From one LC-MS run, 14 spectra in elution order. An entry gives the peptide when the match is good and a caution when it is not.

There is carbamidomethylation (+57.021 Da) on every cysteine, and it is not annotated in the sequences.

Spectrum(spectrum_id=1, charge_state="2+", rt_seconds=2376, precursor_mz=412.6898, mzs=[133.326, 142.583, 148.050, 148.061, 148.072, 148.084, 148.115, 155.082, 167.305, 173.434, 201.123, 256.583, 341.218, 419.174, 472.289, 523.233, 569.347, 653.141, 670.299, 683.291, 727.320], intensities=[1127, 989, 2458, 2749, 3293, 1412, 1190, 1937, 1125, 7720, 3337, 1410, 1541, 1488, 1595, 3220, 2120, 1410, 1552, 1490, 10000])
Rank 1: PGFSTCR, good, 95%
Peak assignments: b2 (155.082), y3-NH3 (419.174), y4 (523.233), y5 (670.299), y6 (727.320)

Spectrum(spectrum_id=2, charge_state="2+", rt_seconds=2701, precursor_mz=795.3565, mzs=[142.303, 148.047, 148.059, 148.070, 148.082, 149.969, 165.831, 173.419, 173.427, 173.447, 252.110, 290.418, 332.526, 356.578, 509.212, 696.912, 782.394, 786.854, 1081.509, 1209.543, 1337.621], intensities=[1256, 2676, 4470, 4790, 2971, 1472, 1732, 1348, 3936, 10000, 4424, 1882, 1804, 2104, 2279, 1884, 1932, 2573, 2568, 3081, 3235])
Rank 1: HNQELTEEVCSSR via the M+1 peak, good, 85%
Peak assignments: b2 (252.110), b4 (509.212), y10 (1209.543), y11 (1337.621)

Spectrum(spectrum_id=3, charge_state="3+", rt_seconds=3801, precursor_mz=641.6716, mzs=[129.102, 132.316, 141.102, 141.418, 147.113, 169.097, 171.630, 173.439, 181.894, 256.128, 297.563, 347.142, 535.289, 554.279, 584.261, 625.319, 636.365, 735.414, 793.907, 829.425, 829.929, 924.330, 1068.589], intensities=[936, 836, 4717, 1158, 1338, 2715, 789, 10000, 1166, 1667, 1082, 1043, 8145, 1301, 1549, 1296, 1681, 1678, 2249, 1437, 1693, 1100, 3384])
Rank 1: PAPASSATATPVHSIPQYK, good, 90%
Peak assignments: y1-H2O (129.102), a2 (141.102), y1 (147.113), b2 (169.097), int PAS (256.128), y4 (535.289), y6 (735.414), y15^2 (793.907), y16^2 (829.425), y16^2 13C (829.929), y9 (1068.589)

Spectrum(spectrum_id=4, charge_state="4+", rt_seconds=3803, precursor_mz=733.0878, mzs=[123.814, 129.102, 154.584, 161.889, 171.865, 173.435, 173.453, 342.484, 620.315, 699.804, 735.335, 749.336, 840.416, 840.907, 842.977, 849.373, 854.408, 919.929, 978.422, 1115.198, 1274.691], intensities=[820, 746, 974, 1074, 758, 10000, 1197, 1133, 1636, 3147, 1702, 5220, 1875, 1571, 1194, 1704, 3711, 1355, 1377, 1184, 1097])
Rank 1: PYHHCVSPPGHEVPLMIENDNTNSGK, good, 90%
Peak assignments: y1-H2O (129.102), b12^2 (699.804), y7 (735.335), b13^2 (749.336), y8 (849.373), b15^2 (854.408), b16^2 (919.929), b8 (978.422)

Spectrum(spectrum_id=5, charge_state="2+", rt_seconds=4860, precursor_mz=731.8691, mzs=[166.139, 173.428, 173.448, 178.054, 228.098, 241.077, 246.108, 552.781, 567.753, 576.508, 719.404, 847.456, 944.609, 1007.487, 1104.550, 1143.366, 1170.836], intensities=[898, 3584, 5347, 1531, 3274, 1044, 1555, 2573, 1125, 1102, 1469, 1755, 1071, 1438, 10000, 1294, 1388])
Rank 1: SSALPCQVLSASSR, good, 90%
Peak assignments: b3-H2O (228.098), b3 (246.108), y10^2 (552.781), y7 (719.404), y8 (847.456), y9 (1007.487), y10 (1104.550)

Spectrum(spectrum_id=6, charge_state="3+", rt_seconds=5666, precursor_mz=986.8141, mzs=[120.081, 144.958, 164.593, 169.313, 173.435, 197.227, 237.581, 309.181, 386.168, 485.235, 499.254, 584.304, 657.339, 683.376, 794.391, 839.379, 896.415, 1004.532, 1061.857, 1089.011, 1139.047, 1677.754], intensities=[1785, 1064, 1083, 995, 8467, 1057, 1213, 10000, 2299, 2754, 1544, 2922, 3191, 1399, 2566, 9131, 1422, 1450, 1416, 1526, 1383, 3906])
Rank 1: VVGAQEVVGAQELPGADEADEVHGAGEAPR via the M+1 peak, tentative, 60%
Peak assignments: int GAQE (386.168), b6 (584.304), y7 (657.339), b7 (683.376), y8 (794.391), y17^2 (839.379), y17 (1677.754)

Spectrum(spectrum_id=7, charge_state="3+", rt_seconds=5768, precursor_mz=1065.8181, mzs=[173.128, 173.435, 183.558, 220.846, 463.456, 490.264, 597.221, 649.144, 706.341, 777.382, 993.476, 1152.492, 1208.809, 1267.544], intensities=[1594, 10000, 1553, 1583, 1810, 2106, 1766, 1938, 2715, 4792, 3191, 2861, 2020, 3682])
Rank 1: AGSLESLATAHSCSLDNTLNCSQASESEVR via the M+1 peak, tentative, 60%
Peak assignments: y4 (490.264), y6 (706.341), y7 (777.382), y10 (1152.492)

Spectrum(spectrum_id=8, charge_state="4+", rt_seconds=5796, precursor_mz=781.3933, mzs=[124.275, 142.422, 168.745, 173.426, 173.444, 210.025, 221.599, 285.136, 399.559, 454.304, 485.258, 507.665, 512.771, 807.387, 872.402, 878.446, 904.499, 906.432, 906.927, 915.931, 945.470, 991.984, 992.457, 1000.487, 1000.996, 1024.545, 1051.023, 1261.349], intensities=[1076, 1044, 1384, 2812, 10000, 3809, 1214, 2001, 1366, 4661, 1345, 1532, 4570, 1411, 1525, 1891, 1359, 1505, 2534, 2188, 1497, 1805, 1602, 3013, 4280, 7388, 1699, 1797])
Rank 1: HFSVNTDYPRPVQSNSLGVPN(deam)GETAPPLK, tentative, 60%
Peak assignments: b2 (285.136), y4 (454.304), y10^2 (512.771), b16-H2O^2 (906.432), b16-NH3^2 (906.927), b18^2 (1000.487), b18^2 13C (1000.996)

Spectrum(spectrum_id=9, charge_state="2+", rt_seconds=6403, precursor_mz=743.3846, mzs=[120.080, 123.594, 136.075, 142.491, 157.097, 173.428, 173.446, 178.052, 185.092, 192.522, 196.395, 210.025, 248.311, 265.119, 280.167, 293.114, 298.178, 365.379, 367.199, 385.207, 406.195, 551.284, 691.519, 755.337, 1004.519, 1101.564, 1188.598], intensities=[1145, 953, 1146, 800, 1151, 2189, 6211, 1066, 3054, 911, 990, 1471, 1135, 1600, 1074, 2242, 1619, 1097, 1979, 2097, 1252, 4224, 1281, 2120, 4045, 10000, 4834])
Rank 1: PSISPPDMSNLSIK, good, 90%
Peak assignments: a2 (157.097), b2 (185.092), b3-H2O (280.167), b3 (298.178), b4-H2O (367.199), b4 (385.207), y10^2 (551.284), y9 (1004.519), y10 (1101.564), y11 (1188.598)

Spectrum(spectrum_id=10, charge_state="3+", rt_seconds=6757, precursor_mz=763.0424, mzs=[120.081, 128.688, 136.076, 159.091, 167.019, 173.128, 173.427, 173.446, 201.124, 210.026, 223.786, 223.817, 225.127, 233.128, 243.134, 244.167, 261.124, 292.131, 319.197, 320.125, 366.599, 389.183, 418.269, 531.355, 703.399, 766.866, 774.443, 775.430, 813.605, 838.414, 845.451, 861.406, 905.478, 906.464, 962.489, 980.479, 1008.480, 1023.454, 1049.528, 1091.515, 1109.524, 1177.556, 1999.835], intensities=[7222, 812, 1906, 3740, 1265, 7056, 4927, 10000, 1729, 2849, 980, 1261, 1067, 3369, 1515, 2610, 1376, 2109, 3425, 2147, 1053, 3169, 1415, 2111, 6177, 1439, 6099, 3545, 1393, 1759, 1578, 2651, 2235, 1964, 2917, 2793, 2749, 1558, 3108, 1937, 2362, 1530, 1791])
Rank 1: IEEDRFAFTGASGMAGDLVATK via the M+1 peak, firm, 99%
Peak assignments: imm. F (120.081), y4-NH3^2 (201.124), b2-H2O (225.127), b2 (243.134), y3 (319.197), y4 (418.269), y5 (531.355), y7 (703.399), y8 (774.443), b7 (861.406), y9 (905.478), y10 (962.489), a8 (980.479), b8 (1008.480), y11 (1049.528), b9-H2O (1091.515), b9 (1109.524)

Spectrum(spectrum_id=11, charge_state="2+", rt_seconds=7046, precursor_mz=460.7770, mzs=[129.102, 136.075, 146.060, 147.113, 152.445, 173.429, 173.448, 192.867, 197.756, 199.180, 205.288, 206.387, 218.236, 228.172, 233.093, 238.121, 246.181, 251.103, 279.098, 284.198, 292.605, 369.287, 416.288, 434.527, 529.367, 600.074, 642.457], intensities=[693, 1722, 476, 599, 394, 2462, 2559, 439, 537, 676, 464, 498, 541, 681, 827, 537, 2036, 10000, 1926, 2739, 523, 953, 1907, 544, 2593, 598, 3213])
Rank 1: DYLLGIVK, firm, 99%
Peak assignments: y1-H2O (129.102), imm. Y (136.075), y1 (147.113), y2-H2O (228.172), y2 (246.181), a2 (251.103), b2 (279.098), int LLG (284.198), y4 (416.288), y5 (529.367), y6 (642.457)

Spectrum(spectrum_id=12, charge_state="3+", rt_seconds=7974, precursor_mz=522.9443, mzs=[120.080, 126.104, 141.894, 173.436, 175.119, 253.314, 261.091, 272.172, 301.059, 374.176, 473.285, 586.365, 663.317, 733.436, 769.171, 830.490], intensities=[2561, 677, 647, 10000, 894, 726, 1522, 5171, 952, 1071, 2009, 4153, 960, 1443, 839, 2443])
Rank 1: MELFSQPFIQAVR via the M+1 peak, firm, 99%
Peak assignments: imm. F (120.080), y1 (175.119), b2 (261.091), b3 (374.176), y4 (473.285), y5 (586.365), y6 (733.436), y7 (830.490)

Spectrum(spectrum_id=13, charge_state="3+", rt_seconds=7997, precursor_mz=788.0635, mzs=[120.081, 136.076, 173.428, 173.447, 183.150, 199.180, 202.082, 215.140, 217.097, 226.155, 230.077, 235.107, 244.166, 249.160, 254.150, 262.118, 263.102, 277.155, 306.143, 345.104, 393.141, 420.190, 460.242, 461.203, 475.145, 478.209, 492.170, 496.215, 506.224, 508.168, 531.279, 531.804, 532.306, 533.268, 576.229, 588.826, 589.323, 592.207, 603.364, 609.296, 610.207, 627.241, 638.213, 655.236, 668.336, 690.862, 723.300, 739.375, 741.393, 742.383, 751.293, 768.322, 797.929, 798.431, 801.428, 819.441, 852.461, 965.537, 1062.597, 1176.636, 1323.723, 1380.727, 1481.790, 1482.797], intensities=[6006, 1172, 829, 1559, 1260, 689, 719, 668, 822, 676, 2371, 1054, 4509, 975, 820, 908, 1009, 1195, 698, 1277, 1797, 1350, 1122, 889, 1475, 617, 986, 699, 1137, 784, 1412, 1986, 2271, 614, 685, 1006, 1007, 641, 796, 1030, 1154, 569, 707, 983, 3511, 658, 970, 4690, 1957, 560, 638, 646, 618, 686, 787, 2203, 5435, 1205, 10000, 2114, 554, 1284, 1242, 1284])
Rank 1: FDN(deam)NYLITGFNPILAHASEPK, tentative, 60% / FDNN(deam)YLITGFNPILAHASEPK, speculative, 35%
Same sequence; the site is what is uncertain.
Peak assignments (top candidate): imm. F (120.081), imm. Y (136.076), int N(deam)N-CO (202.082), int IT (215.140), y2-H2O (226.155), int N(deam)N (230.077), a2 (235.107), y2 (244.166), int YL-CO (249.160), int FN (262.118), b2 (263.102), int YL (277.155), int TGF (306.143), int DN(deam)N (345.104), int N(deam)NY (393.141), int TGFN (420.190), y4 (460.242), b4-NH3 (475.145), b4 (492.170), int N(deam)NYL (506.224), int DN(deam)NY (508.168), y5 (531.279), y10^2 (531.804), y10^2 13C (532.306), y11^2 (588.826), y11^2 13C (589.323), int PILAHA (603.364), a5 (627.241), b5-NH3 (638.213), b5 (655.236), y6 (668.336), y13^2 (690.862), y7 (739.375), y14^2 (741.393), b6-NH3 (751.293), b6 (768.322), y15^2 (797.929), y15^2 13C (798.431), y8 (852.461), y9 (965.537), y10 (1062.597), y11 (1176.636), y12 (1323.723), y13 (1380.727), y14 (1481.790), y14 13C (1482.797)

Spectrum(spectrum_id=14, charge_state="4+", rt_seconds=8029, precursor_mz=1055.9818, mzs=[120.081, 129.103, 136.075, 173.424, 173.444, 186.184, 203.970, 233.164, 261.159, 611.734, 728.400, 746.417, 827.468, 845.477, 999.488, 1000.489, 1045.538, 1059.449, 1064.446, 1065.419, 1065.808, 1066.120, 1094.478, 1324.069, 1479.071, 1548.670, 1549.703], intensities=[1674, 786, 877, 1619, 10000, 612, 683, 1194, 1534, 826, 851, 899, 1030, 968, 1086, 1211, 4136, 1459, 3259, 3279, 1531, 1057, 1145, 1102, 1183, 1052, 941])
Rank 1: FIVTLDGVPSPPGYMSDQEEEMCFEGMKPVNQTSASNK via the M+1 peak, tentative, 60%
Peak assignments: imm. F (120.081), y1-H2O (129.103), imm. Y (136.075), a2 (233.164), b2 (261.159), b7-H2O (728.400), b7 (746.417), b8-H2O (827.468), b8 (845.477), y10 (1045.538), y28^3 (1064.446)

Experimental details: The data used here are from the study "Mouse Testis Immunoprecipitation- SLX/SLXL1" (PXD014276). This sample is of Mus musculus origin. Immunoprecipitation of SLX/SLXL1 from mouse testis lysate followed by mass spectrometry. Testes from wild type, Slx knockout, Slxl1 knockout and double knockout males were compared to identify interacting proteins. Conditions of this sample: material: testis lysate; treatment: SLX/SLXL1 antibody immunoprecipitation. The sample was digested using trypsin. Fragmentation technique: HCD.